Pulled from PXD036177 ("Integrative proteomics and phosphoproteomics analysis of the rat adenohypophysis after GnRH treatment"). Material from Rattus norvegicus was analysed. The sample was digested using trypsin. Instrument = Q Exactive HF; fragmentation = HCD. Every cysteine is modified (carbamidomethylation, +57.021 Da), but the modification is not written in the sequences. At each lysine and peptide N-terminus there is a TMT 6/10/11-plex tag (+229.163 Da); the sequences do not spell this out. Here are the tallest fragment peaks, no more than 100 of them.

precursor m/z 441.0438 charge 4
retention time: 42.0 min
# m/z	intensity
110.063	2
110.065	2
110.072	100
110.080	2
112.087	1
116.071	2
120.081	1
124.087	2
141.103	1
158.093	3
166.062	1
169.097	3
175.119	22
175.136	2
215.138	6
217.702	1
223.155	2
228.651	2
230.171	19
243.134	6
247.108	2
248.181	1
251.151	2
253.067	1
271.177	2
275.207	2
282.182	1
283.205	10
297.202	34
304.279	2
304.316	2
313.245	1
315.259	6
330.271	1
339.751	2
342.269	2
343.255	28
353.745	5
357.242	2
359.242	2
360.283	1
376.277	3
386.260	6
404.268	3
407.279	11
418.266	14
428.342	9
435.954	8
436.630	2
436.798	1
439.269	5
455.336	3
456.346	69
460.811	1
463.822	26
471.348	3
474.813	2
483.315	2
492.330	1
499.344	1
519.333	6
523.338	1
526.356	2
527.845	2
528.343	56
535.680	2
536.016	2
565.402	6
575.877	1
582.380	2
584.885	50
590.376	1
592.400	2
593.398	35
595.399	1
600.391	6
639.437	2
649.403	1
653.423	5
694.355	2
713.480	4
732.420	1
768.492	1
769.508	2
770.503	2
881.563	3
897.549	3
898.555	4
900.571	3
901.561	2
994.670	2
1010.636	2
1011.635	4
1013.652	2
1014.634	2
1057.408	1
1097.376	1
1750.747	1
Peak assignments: {"y1": 175.119, "y3": 359.242, "y4²⁺": 228.651, "y5²⁺": 407.279, "y6²⁺": 463.822, "y7²⁺": 528.343, "y8²⁺": 584.885, "b1": 343.255, "b3": 593.398, "b3²⁺": 297.202, "b4²⁺": 353.745, "b5²⁺": 418.266, "b6²⁺": 474.813, "y1-NH3": 158.093, "y2-NH3": 271.177, "y4-NH3": 439.269, "y7-H2O²⁺": 519.333, "y8-H2O²⁺": 575.877, "a1": 315.259, "a2": 428.342, "a3": 565.402, "PA-CO internal": 141.103, "PA internal": 169.097, "LE-CO internal": 215.138, "IH-CO internal": 223.155, "LE internal": 243.134, "IH internal": 251.151, "PAI internal": 282.182, "IK internal": 471.348, "KPA internal": 526.356, "EIK-H2O internal": 582.380, "EIK internal": 600.391, "IKPA internal": 639.437, "LEIK internal": 713.480, "imm(H)": 110.072, "imm(R-NH3)": 112.087, "cleaved tag": 230.171}
Candidate: LIHLEIKPAIR
Confidence: 99%
Modifications: only the fixed ones; Error: +1.1 ppm; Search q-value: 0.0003; From protein: Dual specificity mitogen-activated protein kinase kinase 1 (Map2k1, Q01986); Residues: 98-108; Organism: Rattus norvegicus; Order not fixed by the main ion series: I2-H3, A9-I10